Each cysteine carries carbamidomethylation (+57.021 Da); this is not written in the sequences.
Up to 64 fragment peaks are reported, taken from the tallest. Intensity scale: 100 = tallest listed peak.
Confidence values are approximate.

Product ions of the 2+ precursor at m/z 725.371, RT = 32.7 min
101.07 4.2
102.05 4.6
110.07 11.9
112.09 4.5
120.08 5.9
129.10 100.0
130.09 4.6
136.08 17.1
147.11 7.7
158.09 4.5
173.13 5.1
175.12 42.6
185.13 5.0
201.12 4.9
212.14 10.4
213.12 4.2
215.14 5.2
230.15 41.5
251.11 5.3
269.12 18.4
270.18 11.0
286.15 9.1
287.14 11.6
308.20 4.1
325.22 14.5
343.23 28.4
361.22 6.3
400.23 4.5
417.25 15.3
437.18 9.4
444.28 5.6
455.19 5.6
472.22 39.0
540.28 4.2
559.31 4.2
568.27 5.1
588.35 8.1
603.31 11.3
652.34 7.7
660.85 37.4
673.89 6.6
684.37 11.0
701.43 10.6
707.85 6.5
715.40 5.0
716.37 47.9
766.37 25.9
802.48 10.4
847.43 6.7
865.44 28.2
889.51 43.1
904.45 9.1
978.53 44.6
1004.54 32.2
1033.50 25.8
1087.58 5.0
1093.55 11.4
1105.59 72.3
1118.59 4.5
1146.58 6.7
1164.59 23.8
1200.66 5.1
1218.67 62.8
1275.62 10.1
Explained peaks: no assignments
Peptide: unidentified
Measured neutral mass: 1448.727 Da

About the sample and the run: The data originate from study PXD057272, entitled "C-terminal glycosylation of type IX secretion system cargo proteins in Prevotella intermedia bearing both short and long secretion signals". The specimen is from Prevotella intermedia ATCC 25611 = DSM 20706. Experimental condition: strain: ATCC 25611; medium: brain-heart infusion and tryptic soy broth with hemin, vitamin K and cysteine; time: 24 h growth. Digestion was done with trypsin. Analysis was carried out on Orbitrap Fusion Lumos.